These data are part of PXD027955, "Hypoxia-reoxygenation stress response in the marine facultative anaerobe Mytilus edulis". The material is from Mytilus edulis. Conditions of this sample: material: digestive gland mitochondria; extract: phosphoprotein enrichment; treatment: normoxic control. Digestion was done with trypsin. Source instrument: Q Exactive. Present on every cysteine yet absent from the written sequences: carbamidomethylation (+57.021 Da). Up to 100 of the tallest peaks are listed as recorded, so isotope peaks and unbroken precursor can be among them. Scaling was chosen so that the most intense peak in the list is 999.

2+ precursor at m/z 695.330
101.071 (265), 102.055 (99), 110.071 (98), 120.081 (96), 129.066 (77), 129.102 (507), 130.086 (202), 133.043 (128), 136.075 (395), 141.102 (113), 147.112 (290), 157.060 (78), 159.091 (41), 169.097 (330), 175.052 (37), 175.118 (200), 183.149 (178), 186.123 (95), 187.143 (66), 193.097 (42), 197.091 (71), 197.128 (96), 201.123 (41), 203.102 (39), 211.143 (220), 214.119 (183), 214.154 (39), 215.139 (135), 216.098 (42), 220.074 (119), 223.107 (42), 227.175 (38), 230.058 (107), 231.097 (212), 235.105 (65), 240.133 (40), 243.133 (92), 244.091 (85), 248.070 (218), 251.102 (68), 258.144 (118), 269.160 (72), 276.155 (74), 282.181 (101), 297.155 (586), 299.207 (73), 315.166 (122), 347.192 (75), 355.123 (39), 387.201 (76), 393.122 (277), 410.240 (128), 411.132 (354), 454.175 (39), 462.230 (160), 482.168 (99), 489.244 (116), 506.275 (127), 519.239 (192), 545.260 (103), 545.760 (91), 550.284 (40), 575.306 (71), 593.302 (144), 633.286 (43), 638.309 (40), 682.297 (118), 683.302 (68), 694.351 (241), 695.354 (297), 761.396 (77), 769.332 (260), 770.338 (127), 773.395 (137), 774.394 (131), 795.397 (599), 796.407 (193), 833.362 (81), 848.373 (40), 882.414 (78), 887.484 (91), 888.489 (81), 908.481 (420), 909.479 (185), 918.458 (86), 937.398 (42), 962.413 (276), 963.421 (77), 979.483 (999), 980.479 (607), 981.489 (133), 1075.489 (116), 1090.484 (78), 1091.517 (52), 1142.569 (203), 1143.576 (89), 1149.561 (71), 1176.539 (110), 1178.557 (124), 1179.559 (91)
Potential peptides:
- VNTLNEQEWEK, 90%
Formula: C60H92N16O22
Intensity explained: 24%
Bond coverage: 7 of 10
Protein: Liprin-alpha-3,Liprin-alpha-1,Kazrin,Liprin-alpha -2,Liprin-alpha,Liprin-alpha-4 (MEDL_61073, A0A8S3UUT9)
Protein positions: 555-565
Species: Mytilus edulis
Neutral mass: 1388.645 Da
Order taken from the database: V1-N2, E6-E8
Assignments:
297.155	b3-H2O
129.102	y1-H2O
147.112	y1
962.413	y7
101.071	imm Q
130.086	y1-NH3
214.119	b2
462.230	y3
410.240	b4-H2O
315.166	b3
258.144	y2-H2O
1075.489	y8
1176.539	y9
102.055	imm E
186.123	a2
963.421	y7 M+1
276.155	y2
197.091	b2-NH3
159.091	imm W
848.373	y6